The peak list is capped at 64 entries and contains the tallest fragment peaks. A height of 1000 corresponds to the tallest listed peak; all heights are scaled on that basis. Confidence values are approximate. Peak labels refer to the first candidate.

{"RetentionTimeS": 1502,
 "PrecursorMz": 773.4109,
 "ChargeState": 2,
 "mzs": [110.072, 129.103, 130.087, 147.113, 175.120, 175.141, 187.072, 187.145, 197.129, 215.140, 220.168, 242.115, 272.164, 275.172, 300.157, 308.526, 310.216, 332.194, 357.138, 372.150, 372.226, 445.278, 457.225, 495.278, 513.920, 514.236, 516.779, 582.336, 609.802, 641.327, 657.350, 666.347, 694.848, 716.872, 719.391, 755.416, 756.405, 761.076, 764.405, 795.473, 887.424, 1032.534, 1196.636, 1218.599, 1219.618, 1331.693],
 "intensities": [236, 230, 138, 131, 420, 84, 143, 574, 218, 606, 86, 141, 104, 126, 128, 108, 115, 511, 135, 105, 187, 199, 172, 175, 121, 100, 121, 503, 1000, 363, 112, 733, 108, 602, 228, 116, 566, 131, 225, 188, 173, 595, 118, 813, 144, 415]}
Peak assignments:
imm(H)	110.072
y_1-18	129.103
y_1-17	130.087
y_1	147.113
int(GE)	187.072
a_2	187.145
b_2-18	197.129
b_2	215.140
y_3	275.172
int(IGE)	300.157
b_3-18	310.216
y_4	332.194
int(GEGQ)	372.150
y_5	445.278
y_10(2+)	516.779
y_6	582.336
y_12(2+)	609.802
y_13-18(2+)	657.350
y_13(2+)	666.347
y_14(2+)	716.872
y_7	719.391
prec-18(2+)	764.405
y_10	1032.534
b_11-18	1196.636
y_12	1218.599
y_13	1331.693
Rank 1: LTIGEGQQHHLGGAK
Est. probability: 99%
Competing matches: none found
Matched intensity: 71%
Source protein: Fibrinogen gamma chain (FGG, P02679)
Organism: Homo sapiens
Observed mass: 1544.807 Da
Order not shown by the fragments: G4-E5, G6-Q8, G13-A14

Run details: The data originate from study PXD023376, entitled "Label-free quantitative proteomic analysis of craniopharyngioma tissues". The sample analysed here came from Homo sapiens. Label-free proteomic comparison of the two craniopharyngioma subtypes, adamantinomatous (ACP) and papillary (PCP), using frozen tumor tissue. Six ACP and six PCP tumors were each analysed by single-run LC-MS/MS to find subtype-associated protein changes. Digestion: trypsin. For these measurements the instrument was Q Exactive Plus and fragmentation was done by HCD.